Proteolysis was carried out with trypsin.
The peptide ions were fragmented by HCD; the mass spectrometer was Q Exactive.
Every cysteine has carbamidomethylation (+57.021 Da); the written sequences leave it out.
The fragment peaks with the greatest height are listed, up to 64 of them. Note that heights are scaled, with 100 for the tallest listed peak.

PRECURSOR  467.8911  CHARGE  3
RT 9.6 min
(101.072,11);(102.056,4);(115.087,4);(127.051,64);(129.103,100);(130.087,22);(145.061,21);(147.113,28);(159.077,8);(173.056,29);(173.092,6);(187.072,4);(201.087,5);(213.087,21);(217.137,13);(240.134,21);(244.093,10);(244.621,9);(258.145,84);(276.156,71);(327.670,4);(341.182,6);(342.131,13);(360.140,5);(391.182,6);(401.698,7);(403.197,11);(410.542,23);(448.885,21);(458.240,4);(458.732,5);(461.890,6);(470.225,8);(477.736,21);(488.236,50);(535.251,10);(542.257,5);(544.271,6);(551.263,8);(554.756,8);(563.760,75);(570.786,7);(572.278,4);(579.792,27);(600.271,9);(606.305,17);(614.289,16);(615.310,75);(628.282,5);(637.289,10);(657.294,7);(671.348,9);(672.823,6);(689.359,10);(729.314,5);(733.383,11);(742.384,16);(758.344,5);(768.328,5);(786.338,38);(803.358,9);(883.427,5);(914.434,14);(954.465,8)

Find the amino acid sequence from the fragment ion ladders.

At charge 3+, a precursor m/z of 467.8911 gives a neutral mass of 1400.651 Da.

y series, read from the C-terminus, beginning at water plus a proton (19.018):
y1 147.113: +128.095 = K
y2 276.156: +129.043 = E
y3 391.182: +115.026 = D
y4 488.236: +97.054 = P
MH+ minus the last y ion: 913.42 = an open gap

The b ladder begins at 1.007 (a proton) and is read from the N-terminus:
b2 173.056: +172.049 = tentatively D + G, order unknown
b3 244.093: +71.037 = A
b(n) 600.271: +356.178 = an open gap
b(n) 657.294: +57.023 = G
b(n) 786.338: +129.044 = E
b(n) 914.434: +128.096 = K

The steps fix <172.049>A<356.178>GEKPDEK, where a mass stands for residues that they leave open.

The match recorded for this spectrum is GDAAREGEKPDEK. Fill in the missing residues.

- GD: calculated 172.048, observed 172.049
- ARE: calculated 356.181, observed 356.178
Calculated mass 1400.653 Da; observed 1400.651 Da.

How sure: 0.99
Fragment ions:
129.103: y1-H2O
258.145: y2-H2O
615.310: y11^2
563.760: b11^2
276.156: y2
488.236: y4
786.338: b8
173.056: b2
147.113: y1
579.792: y10^2
410.542: y11^3
130.087: y1-NH3
145.061: a2
448.885: y12^3
213.087: internal PD
606.305: y11-H2O^2
914.434: b9
342.131: internal PDE
244.093: b3
244.621: y4^2
600.271: b6
470.225: y4-H2O
159.077: internal DA-CO
554.756: b11-H2O^2
570.786: y10-H2O^2
401.698: y7^2
657.294: b7
391.182: y3
461.890: parent-H2O^3
544.271: y9^2
341.182: internal KPD
672.823: y12^2
628.282: b12^2
758.344: a8
768.328: b8-H2O
102.056: imm. E
572.278: a6
187.072: internal DA